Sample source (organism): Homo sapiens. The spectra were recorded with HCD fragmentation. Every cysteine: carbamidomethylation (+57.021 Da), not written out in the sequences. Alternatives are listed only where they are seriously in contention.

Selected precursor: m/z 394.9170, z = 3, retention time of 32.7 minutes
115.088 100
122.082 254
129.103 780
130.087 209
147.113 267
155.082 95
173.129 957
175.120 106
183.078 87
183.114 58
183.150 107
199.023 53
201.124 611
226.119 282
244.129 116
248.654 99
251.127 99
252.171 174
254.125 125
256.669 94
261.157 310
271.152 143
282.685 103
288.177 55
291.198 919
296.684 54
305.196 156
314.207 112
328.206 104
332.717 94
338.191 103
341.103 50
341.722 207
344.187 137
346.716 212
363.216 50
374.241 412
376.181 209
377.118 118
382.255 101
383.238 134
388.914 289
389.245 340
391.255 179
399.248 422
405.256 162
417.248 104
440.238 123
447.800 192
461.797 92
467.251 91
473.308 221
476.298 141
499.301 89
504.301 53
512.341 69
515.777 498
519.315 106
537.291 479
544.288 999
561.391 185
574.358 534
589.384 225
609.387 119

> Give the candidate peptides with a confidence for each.
NRKPLTVLNK
Reliability: 99%

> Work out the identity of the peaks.
129.103 y1-H2O, 130.087 y1-NH3, 147.113 y1, 244.129 y2-NH3, 248.654 b4(2+), 254.125 b2-NH3, 261.157 y2, 271.152 b2, 296.684 b5-NH3(2+), 305.196 b5(2+), 314.207 LTV internal, 346.716 b6-H2O(2+), 374.241 y3, 382.255 RKP internal, 388.914 prec-H2O(3+), 389.245 prec-NH3(3+), 399.248 b3, 405.256 b7(2+), 461.797 b8(2+), 473.308 y4, 574.358 y5, 609.387 b5

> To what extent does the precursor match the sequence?
The error is +4.0 ppm, given a calculated m/z of 394.9154.

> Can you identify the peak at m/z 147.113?
m/z 147.113 is assigned as y1, that is, the last residue (K), charge 1+.

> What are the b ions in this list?
b2, b3, b4, b5, b7 and b8.

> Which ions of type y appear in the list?
y1, y2, y3, y4 and y5.